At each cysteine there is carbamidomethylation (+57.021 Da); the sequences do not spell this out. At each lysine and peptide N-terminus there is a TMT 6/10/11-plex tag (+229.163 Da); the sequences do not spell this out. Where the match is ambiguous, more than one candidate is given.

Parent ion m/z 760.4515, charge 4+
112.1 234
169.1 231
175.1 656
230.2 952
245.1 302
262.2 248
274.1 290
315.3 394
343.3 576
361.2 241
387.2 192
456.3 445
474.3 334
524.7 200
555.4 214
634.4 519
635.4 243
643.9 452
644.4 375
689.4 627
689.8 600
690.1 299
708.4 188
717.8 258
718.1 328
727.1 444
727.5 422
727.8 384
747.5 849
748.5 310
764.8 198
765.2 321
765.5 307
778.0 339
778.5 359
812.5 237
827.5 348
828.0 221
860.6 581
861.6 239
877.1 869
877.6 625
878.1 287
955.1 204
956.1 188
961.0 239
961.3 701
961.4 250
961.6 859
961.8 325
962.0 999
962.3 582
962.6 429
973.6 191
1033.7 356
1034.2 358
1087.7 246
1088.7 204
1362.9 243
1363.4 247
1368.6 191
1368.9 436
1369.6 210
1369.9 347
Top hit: LLVGSKDDERVPALNLLICLVSR [firm]
Modified residues: only the fixed ones
Chemical formula: C129[13C]8H238N34[15N]2O38S
Error: +1.4 ppm
Backbone bonds with an ion: 15 of 22
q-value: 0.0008
From protein: Gem-associated protein 2 (Gemin2, Q9CQQ4)
Protein positions: 235-257
Observed mass: 3037.777 Da
Residues the ladder does not order: G4-D8, R10-V11, P12-L14
Peak identities: 877.1 = y15++; 747.5 = y6; 175.1 = y1; 689.4 = b15+++; 860.6 = y7; 343.3 = b1; 634.4 = y5; 643.9 = b8++; 456.3 = b2; 727.1 = b16+++; 1368.9 = y12; 315.3 = a1; 1033.7 = b15++; 474.3 = y4; 765.2 = b17+++; 748.5 = y6 isotope; 262.2 = y2; 1087.7 = y9; 635.4 = y5 isotope; 361.2 = y3; 861.6 = y7 isotope; 812.5 = y14++; 555.4 = b3; 1088.7 = y9 isotope; 973.6 = y8; 708.4 = b9++

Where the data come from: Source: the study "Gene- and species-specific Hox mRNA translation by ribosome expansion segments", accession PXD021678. The origin of the sample is Mus musculus. The sample: strain: FVB; material: embryo lysate; time: embryonic day 11.5; extract: 4xS1m aptamer RNA pulldown, RNase A eluate. Proteins were digested with trypsin. MS2 spectra: HCD, acquired on LTQ Orbitrap Elite. Fragment tolerance: 0.5 m/z.